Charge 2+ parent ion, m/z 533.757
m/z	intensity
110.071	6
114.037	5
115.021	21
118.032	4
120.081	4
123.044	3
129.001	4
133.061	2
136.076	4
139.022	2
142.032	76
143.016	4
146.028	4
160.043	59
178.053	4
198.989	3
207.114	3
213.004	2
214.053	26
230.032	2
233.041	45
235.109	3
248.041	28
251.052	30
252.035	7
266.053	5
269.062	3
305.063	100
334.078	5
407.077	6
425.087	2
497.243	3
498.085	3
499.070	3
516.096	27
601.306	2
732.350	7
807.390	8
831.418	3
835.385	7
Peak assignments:
133.061 → y1
497.243 → y5
835.385 → b8
807.390 → a8
110.071 → imm H
120.081 → imm F
Top hit: ADFHVGAHVN
Posterior probability: 40%
Next best: another sequence or form (60%)
Measured neutral mass: 1065.499 Da

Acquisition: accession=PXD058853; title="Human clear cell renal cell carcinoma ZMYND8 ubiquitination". The sample was obtained from Homo sapiens. The proteins had been digested by trypsin. Instrument: LTQ Orbitrap Elite. These are deconvoluted peaks, so an ion of higher charge, the precursor included, can appear at its 1+ m/z.